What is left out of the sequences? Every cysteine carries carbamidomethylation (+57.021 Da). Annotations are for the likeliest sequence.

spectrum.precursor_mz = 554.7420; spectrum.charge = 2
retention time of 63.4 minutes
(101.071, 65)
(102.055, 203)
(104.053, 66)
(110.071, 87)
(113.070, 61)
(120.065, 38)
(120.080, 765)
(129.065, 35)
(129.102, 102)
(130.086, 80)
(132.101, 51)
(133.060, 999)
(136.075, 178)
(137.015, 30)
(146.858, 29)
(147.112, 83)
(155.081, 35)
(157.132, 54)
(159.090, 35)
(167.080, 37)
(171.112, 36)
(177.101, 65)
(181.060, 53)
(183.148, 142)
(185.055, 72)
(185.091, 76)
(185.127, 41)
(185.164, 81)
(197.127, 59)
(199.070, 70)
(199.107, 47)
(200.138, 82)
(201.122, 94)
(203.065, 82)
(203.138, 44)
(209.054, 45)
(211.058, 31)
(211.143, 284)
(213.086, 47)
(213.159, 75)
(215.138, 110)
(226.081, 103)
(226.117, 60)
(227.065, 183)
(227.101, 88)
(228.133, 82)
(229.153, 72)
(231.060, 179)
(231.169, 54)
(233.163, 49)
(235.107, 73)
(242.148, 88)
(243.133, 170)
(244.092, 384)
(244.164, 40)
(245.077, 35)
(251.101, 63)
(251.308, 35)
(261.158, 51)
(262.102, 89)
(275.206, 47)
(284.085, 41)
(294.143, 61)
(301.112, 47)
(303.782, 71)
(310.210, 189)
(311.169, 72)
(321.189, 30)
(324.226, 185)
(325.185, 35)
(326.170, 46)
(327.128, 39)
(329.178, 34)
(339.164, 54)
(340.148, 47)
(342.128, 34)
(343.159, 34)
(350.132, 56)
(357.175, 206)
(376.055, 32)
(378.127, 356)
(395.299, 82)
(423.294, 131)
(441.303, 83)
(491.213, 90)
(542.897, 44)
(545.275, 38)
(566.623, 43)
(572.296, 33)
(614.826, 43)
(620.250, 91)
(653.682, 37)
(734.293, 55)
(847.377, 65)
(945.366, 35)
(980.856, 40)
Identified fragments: y1 +N at 133.060, y2 +E at 262.102, b2 +DD at 231.060, b3 +F at 378.127, b4 +L at 491.213, b5 +E at 620.250, b6 +N at 734.293, b7 +I at 847.377, y2-H2O at 244.092, y2-NH3 at 245.077, y3-H2O at 357.175, a2 at 203.065, a3 at 350.132, imm E at 102.055, imm F at 120.080
Best candidate: DDFLENIEN, probability 99%
Calculated monoisotopic mass: 1107.4720 Da | Matched intensity: 40% | Precursor neutral mass: 1107.469 Da | Peptide ends: one end was not made by the enzyme | Order not fixed by the main ion series: none

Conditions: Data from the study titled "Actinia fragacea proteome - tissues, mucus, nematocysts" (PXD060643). Species sampled: Actinia fragacea. Proteins were subjected to digestion with trypsin. Instrument and fragmentation method: Q Exactive HF, HCD.